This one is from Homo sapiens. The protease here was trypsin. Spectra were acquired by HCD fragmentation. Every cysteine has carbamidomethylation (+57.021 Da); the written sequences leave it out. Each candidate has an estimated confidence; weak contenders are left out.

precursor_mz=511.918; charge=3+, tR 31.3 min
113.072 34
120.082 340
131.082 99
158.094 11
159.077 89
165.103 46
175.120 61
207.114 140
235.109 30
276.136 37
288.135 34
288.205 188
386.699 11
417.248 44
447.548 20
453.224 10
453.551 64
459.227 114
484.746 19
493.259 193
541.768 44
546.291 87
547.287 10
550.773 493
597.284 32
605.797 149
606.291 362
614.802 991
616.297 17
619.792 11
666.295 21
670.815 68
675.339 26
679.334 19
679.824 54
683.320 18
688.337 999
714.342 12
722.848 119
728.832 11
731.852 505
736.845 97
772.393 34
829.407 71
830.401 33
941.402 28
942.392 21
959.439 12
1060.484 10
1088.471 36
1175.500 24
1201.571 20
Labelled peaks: 120.08 imm. F, 131.08 a2, 158.09 y1-NH3, 159.08 b2, 175.12 y1, 207.11 internal-SF-CO, 235.11 internal-SF, 276.14 internal-FQ, 288.14 b3-H2O, 288.21 y2, 386.70 y6²⁺, 417.25 y3, 459.23 y11³⁺, 484.75 y8-NH3²⁺, 493.26 y8²⁺, 541.77 y9-H2O²⁺, 546.29 y4, 550.77 y9²⁺, 605.80 y10-H2O²⁺, 606.29 y10-NH3²⁺, 614.80 y10²⁺, 675.34 y5, 679.33 y11-H2O²⁺, 679.82 y11-NH3²⁺, 688.34 y11²⁺, 722.85 y12-H2O²⁺, 731.85 y12²⁺, 772.39 y6, 829.41 y7
Rank 1: ASFQDRGPEEQ[+0.9840]LR (confident)
Molecular formula: C64H100N20O24 | Calculated mass: 1532.7219 Da | Bond coverage: 12 of 12 | Taxon: Homo sapiens